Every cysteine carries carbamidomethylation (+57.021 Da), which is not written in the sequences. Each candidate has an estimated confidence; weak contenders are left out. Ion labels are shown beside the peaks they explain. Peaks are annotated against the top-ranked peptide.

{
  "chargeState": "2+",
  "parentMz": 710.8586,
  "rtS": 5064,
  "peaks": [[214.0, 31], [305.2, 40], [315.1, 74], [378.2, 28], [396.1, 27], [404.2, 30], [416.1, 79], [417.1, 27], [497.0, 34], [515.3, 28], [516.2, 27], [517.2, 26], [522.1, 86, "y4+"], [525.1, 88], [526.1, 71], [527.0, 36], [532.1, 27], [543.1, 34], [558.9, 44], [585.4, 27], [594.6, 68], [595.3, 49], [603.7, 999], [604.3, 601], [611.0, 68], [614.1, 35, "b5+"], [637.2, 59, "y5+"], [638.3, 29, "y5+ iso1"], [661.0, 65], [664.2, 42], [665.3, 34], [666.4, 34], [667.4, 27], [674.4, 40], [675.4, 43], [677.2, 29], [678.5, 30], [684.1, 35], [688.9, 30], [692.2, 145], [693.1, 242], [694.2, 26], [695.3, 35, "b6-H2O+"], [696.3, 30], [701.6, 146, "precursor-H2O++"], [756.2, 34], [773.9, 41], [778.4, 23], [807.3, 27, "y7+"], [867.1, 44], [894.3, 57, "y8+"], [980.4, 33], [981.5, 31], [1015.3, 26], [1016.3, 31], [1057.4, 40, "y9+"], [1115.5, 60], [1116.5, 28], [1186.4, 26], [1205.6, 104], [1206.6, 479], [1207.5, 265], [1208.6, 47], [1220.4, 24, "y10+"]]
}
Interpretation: SLYYSVADFTVR
Match probability: 75%
Other contenders: none in contention

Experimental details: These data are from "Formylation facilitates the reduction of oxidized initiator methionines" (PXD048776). The sample analysed here came from Escherichia coli. Sample details: method: C18 nanoLC, Orbitrap Fusion Lumos, positive mode, DDA CID. The sample was digested using trypsin. Peptide fragmentation: CID. Fragment tolerance: 0.5 m/z.